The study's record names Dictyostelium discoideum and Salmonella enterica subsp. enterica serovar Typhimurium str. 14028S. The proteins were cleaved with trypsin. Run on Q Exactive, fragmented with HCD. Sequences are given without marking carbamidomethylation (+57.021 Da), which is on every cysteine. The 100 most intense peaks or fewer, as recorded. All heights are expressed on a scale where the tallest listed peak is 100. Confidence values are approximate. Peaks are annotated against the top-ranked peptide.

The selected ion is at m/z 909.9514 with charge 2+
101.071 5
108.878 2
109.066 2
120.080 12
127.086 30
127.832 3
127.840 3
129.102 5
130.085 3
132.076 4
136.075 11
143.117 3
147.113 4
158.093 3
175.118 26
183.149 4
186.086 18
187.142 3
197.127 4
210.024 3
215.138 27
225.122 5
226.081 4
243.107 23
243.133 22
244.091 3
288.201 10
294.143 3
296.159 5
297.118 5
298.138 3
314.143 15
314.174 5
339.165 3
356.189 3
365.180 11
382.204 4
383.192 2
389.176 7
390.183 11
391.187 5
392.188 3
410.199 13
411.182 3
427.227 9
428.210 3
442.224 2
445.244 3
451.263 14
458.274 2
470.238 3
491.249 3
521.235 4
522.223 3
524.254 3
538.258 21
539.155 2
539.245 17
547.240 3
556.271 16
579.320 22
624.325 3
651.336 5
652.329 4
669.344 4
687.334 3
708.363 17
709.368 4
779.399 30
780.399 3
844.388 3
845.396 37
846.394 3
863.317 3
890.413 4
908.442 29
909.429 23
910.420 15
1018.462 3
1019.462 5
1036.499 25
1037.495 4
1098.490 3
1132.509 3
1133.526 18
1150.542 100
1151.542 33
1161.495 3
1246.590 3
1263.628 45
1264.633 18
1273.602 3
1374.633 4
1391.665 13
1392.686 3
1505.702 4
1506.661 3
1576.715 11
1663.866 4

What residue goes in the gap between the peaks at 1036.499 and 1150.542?
The gap is 114.043, which matches asparagine (N), residue mass 114.043.

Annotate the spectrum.
101.071 (imm Q) | 136.075 (imm Y) | 158.093 (y1-NH3) | 175.118 (y1) | 186.086 (int. AN) | 215.138 (a2) | 225.122 (b2-H2O) | 243.107 (int. NQ) | 243.133 (b2) | 288.201 (y2) | 296.159 (b3-H2O) | 314.143 (int. ANQ) | 356.189 (int. NQI) | 410.199 (b4-H2O) | 411.182 (b4-NH3) | 427.227 (int. LANQ) | 428.210 (b4) | 451.263 (y3) | 538.258 (b5-H2O) | 539.245 (b5-NH3) | 556.271 (b5) | 579.320 (y4) | 651.336 (b6-H2O) | 652.329 (b6-NH3) | 687.334 (y11-H2O 2+) | 708.363 (y5) | 709.368 (y5 iso1) | 779.399 (y6) | 780.399 (y6 iso1) | 1019.462 (y8-NH3) | 1036.499 (y8) | 1037.495 (y8 iso1) | 1150.542 (y9) | 1151.542 (y9 iso1) | 1246.590 (y10-NH3) | 1263.628 (y10) | 1264.633 (y10 iso1)

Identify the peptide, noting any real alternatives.
ELANQINQEAEQYLR, 99%

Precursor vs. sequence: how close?
Theoretical m/z 909.9527; mass error -1.4 ppm.

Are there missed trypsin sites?
Count: 0.